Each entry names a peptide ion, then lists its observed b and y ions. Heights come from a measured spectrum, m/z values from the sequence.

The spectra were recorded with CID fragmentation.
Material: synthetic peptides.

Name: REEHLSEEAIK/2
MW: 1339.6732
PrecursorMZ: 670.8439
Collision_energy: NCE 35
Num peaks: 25
260.1969 6 y2
286.1510 5 b2
331.2340 9 y3
376.6879 3 b6^2
395.2213 1 y7^2
415.1936 9 b3
441.2092 7 b7^2
460.2766 10 y4
505.7305 54 b8^2
528.2720 3 y9^2
541.2491 100 b9^2
552.2525 7 b4
589.3192 4 y5
592.7933 10 y10^2
597.7911 15 b10^2
665.3365 8 b5
752.3686 6 b6
789.4352 4 y7
881.4112 18 b7
926.4942 9 y8
1010.4537 19 b8
1055.5367 12 y9
1081.4908 30 b9
1184.5793 2 y10
1194.5750 30 b10

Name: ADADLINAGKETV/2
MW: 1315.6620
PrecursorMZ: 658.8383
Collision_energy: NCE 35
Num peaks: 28
219.1339 7 y2
258.1085 2 b3
348.1765 3 y3
359.6901 1 y7^2
373.1354 7 b4
416.2322 5 y8^2
476.2715 7 y4
485.2536 3 b10^2
486.2195 21 b5
530.2877 2 y10^2
533.2930 27 y5
549.7749 31 b11^2
565.8062 6 y11^2
599.3035 37 b6
600.2988 100 b12^2
604.3301 16 y6
623.3197 3 y12^2
713.3464 9 b7
718.3730 51 y7
784.3835 19 b8
831.4570 24 y8
841.4050 8 b9
944.5411 7 y9
969.5000 17 b10
1059.5681 3 y10
1098.5426 38 b11
1130.6052 1 y11
1199.5902 8 b12

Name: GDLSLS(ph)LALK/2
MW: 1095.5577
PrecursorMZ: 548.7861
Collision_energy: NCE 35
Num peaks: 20
173.0557 3 b2
260.1969 19 y2
286.1397 24 b3
306.1618 3 y5^2
331.2340 20 y3
362.7039 4 y6^2
373.1718 19 b4
406.2199 5 y7^2
444.3181 14 y4
462.7619 93 y8^2
486.2558 19 b5
520.2754 100 y9^2
611.3164 54 y5
653.2542 4 b6
724.4005 41 y6
766.3383 2 b7
811.4325 76 y7
837.3754 9 b8
924.5165 10 y8
950.4594 15 b9

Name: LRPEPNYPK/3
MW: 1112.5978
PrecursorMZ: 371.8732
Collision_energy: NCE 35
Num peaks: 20
147.1128 22 y1
184.1263 3 b3^2
204.1181 6 y3^2
244.1656 37 y2
248.6475 38 b4^2
261.1396 5 y4^2
270.1924 80 b2
297.1739 25 b5^2
309.6659 100 y5^2
354.1954 93 b6^2
407.2289 72 y3
422.7136 72 y7^2
435.7271 57 b7^2
484.2534 19 b8^2
496.2878 50 b4
500.7642 29 y8^2
521.2719 29 y4
593.3406 3 b5
618.3246 31 y5
707.3835 4 b6

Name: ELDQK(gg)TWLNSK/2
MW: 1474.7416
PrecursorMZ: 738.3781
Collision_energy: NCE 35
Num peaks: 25
234.1448 15 y2
243.1339 2 b2
348.1878 60 y3
358.1609 2 b3
374.7030 1 y6^2
461.2718 60 y4
486.2195 19 b4
495.7720 6 y7^2
559.8013 45 y8^2
564.7878 2 b8^2
617.3148 73 y9^2
621.8093 3 b9^2
647.3511 85 y5
665.3253 5 b10^2
673.8568 18 y10^2
728.3574 11 b5
748.3988 100 y6
829.4050 12 b6
990.5367 41 y7
1015.4843 11 b7
1118.5953 7 y8
1128.5684 23 b8
1233.6222 11 y9
1242.6113 11 b9
1329.6433 5 b10